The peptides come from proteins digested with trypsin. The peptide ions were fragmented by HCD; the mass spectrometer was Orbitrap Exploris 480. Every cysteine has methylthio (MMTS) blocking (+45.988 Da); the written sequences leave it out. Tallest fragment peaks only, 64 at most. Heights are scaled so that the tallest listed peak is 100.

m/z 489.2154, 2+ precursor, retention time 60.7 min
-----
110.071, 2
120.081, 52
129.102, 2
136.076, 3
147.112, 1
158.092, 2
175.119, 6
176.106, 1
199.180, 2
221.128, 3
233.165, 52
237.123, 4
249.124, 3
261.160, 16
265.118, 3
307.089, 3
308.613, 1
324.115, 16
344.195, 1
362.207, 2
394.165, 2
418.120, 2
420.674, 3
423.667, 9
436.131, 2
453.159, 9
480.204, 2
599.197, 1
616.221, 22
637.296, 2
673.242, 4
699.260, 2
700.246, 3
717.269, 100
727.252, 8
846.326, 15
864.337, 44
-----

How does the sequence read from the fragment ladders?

Precursor m/z 489.2154 at 2+ works out to 976.416 Da neutral mass.

In the y series, reading runs from the C-terminus and begins at water plus a proton (19.018):
y1 175.119: +156.101 = R
y2 324.115: +148.996 = C(+45.99)
y3 453.159: +129.044 = E
y4 616.221: +163.062 = Y
y5 717.269: +101.048 = T
y6 864.337: +147.068 = F
Spacing between the final y ion and MH+: 113.09 = L/I

For the b series, read from the N-terminus and start from a proton (1.007):
b2 261.160: +260.153 = a mass that would fit F + L/I
b3 362.207: +101.047 = T

The peptide that matches is IFTYECR, with a calculated mass of 976.415 Da. The steps do not tell L from I, so the letters chosen there are not shown by the ladders.

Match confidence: firm
Peaks accounted for:
120.081 imm F
136.076 imm Y
158.092 y1-NH3
175.119 y1
221.128 int. FT-CO
233.165 a2
237.123 int. TY-CO
249.124 int. FT
261.160 b2
265.118 int. TY
307.089 y2-NH3
308.613 y4^2
324.115 y2
344.195 b3-H2O
362.207 b3
423.667 y6-H2O^2
436.131 y3-NH3
453.159 y3
480.204 parent-H2O^2
599.197 y4-NH3
616.221 y4
699.260 y5-H2O
700.246 y5-NH3
717.269 y5
846.326 y6-H2O
864.337 y6